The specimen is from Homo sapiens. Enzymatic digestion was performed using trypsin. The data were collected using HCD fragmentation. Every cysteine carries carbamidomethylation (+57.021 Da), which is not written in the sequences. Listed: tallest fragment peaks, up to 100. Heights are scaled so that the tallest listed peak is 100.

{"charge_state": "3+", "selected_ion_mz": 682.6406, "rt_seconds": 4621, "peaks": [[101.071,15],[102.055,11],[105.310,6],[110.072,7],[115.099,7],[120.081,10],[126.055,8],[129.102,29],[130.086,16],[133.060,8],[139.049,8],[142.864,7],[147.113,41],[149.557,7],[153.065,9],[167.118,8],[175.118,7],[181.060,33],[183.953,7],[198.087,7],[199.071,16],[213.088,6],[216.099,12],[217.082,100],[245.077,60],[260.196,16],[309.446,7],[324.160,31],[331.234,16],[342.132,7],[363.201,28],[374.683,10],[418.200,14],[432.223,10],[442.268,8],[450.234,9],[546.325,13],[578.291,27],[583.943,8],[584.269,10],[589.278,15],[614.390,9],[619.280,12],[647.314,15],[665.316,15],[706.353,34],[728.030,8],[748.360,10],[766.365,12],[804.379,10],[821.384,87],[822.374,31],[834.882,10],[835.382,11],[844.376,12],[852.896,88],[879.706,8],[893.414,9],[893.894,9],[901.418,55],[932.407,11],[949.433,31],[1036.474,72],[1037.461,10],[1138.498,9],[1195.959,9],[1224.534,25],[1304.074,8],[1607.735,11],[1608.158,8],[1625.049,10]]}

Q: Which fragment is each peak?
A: y1 (147.11) | y2 (260.20) | y3 (331.23) | y5 (546.33) | y6 (706.35) | y7 (821.38) | y8 (949.43) | y9 (1036.47) | y11 (1224.53) | y15 (1607.74) | y15^2+ (804.38) | y16^2+ (852.90) | y17^2+ (901.42) | b2 (245.08) | b3 (342.13) | b8 (822.37) | y1-18 (129.10) | y1-17 (130.09) | y4-17 (442.27) | y8-17 (932.41) | y16-17^2+ (844.38) | a2 (217.08) | internal SQ-18 (198.09) | internal SQ (216.10) | internal PPPA (363.20) | internal PPPAS (450.23) | internal PPPASQ (578.29) | immonium Q (101.07) | immonium E (102.06)

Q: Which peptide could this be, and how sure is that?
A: {"DEPPPASQSTSQDCSQALK": "99%"}

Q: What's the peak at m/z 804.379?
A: Assignment for m/z 804.379: y15^2+, i.e. the last 15 residues (PASQSTSQDCSQALK), charge 2+.